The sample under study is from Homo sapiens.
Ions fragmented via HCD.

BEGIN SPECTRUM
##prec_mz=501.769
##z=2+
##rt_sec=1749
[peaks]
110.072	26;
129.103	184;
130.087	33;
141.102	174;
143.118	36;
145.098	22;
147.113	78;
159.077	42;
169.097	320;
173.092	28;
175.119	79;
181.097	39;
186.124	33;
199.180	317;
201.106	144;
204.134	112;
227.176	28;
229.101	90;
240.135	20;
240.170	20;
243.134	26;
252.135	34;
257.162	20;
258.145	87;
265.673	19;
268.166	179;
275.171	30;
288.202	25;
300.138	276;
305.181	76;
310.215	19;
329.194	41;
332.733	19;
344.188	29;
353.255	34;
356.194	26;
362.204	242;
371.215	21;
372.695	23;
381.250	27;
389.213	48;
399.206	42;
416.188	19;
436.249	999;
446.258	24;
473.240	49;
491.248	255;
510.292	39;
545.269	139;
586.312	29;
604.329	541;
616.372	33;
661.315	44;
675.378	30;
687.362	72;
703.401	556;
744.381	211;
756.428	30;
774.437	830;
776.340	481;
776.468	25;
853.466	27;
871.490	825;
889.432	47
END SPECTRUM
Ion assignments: y9 2+ (436.249) | y8 (774.437) | y9 (871.490) | y7 (703.401) | y6 (604.329) | int PA (169.097) | b3 (300.138) | y5 (491.248) | y4 (362.204) | y1-H2O (129.103) | int PAV (268.166) | int PA-CO (141.102) | a2 (201.106) | y2 (204.134) | b2 (229.101) | y1 (147.113) | y3 (305.181) | y5-H2O (473.240) | int GT (159.077) | b4 (399.206) | int PAVLE (510.292) | y1-NH3 (130.087) | y2-H2O (186.124) | y8-H2O (756.428) | int PAVL (381.250) | int LE (243.134) | a4 (371.215)
Sequence: MPAVLEGTGK 99%
Modifications: none | Calculated mass: 1001.5216 Da | Cleavages seen: 9 of 9 | From protein: Hyaluronidase-1 (HYAL1, Q12794) | Neutral mass: 1001.523 Da | Residues the ladder does not order: none